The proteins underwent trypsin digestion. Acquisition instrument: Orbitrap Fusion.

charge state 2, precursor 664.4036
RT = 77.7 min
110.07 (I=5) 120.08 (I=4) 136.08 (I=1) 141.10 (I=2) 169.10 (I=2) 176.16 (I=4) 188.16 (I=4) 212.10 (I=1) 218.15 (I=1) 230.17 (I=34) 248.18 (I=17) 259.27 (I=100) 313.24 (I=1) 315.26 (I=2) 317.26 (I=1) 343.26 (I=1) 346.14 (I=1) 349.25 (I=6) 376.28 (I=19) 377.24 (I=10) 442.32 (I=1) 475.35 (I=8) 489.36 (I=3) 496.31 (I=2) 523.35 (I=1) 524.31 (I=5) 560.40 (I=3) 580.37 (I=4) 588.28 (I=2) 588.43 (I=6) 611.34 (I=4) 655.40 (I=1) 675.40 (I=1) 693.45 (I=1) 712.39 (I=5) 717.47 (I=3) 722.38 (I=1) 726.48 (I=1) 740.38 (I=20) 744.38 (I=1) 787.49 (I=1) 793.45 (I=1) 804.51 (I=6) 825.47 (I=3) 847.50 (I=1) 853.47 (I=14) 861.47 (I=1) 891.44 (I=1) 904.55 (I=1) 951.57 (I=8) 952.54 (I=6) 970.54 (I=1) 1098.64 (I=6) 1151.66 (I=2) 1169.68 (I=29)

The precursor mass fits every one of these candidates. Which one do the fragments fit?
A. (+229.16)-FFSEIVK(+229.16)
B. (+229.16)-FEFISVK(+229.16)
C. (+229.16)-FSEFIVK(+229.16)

The answer is A, (+229.16)-FFSEIVK(+229.16).

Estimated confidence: firm
Labelled peaks:
  376.28 y1 +K(+229.16)
  475.35 y2 +V
  588.43 y3 +I
  717.47 y4 +E
  804.51 y5 +S
  951.57 y6 +F
  377.24 b1 +(+229.16)-F
  524.31 b2 +F
  611.34 b3 +S
  740.38 b4 +E
  853.47 b5 +I
  952.54 b6 +V
  722.38 b4-18
  349.25 a1
  496.31 a2
  712.39 a4
  825.47 a5
  655.40 precursor-18(2+)
  120.08 imm F
  230.17 whole tag